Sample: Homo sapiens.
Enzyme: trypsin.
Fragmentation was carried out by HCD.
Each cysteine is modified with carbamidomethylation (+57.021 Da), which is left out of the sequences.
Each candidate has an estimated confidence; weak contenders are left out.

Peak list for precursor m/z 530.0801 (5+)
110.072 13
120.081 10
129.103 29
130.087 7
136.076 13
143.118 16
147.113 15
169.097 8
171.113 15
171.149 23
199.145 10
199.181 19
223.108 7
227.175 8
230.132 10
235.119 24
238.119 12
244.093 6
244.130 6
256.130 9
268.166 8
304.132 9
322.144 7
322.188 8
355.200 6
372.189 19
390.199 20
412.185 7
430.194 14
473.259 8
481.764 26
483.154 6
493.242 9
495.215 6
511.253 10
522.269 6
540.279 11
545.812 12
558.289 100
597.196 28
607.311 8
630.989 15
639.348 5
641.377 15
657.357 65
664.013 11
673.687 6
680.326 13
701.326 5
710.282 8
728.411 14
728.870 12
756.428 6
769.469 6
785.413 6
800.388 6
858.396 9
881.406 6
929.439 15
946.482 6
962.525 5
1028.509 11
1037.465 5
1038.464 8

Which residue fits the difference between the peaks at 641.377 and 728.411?
The match is serine (S): gap 87.034, residue mass 87.032.

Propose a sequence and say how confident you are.
KSSSPAVVASYLHEVQ(+0.98)PHSPHFLK - almost certain

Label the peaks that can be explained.
y(1) (147.113), y(5) (641.377), y(6) (728.411), y(8) (962.525), y(8)(2+) (481.764), y(13)(2+) (785.413), y(15)(3+) (607.311), y(16)(3+) (630.989), y(17)(3+) (664.013), b(4) (390.199), b(5)(2+) (244.130), b(6) (558.289), b(7) (657.357), b(8) (756.428), b(14)(2+) (728.870), y(1)-H2O (129.103), y(1)-NH3 (130.087), b(4)-H2O (372.189), b(6)-H2O (540.279), b(7)-H2O (639.348), int AV-CO (143.118), int PA (169.097), int AV (171.113), int VV-CO (171.149), int VV (199.145), int PH (235.119), int SPA-H2O (238.119), int SPA (256.130), int PAV (268.166), int SPAV (355.200), Imm-H (110.072), Imm-F (120.081), Imm-Y (136.076)